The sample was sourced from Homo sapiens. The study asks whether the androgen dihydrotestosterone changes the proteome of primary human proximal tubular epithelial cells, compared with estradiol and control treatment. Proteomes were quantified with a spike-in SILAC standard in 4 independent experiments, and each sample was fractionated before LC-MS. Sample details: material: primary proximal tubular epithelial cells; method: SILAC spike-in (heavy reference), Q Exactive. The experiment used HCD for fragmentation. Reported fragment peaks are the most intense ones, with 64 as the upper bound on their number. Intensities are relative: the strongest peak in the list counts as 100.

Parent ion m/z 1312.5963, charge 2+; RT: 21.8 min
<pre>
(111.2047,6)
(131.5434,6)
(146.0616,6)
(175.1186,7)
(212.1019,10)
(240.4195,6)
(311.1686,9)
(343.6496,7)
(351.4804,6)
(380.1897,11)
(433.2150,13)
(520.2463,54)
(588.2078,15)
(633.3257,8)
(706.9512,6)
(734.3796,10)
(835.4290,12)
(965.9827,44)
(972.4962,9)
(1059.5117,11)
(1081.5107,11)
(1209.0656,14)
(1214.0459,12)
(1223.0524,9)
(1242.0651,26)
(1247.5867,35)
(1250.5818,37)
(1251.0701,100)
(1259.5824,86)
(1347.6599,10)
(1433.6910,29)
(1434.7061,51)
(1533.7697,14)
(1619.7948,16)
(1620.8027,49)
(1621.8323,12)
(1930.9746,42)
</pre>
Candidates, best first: {"(+43.01)-M(+15.99)SGEC(+57.02)APNVSVSVSTSHTTISGGGSR": "90%"}
Calculated mass: 2623.1602 Da
Precursor mass error: +6.8 ppm
Share of listed intensity explained: 28%
Source protein: Keratin, type II cytoskeletal 1 (KRT1, P04264)
Residues: 493-518
Measured neutral mass: 2623.178 Da
Residues the ladder does not order: M1-V9, S10-V11, S12-V13, S14-T15, G22-S25
Marked peaks: 175.1186 [y1]; 311.1686 [int PNV]; 433.2150 [y5]; 520.2463 [y6]; 633.3257 [y7]; 734.3796 [y8]; 835.4290 [y9]; 972.4962 [y10]; 1059.5117 [y11]; 1209.0656 [y25-17^2+]; 1247.5867 [y13]; 1433.6910 [y15]; 1619.7948 [y17]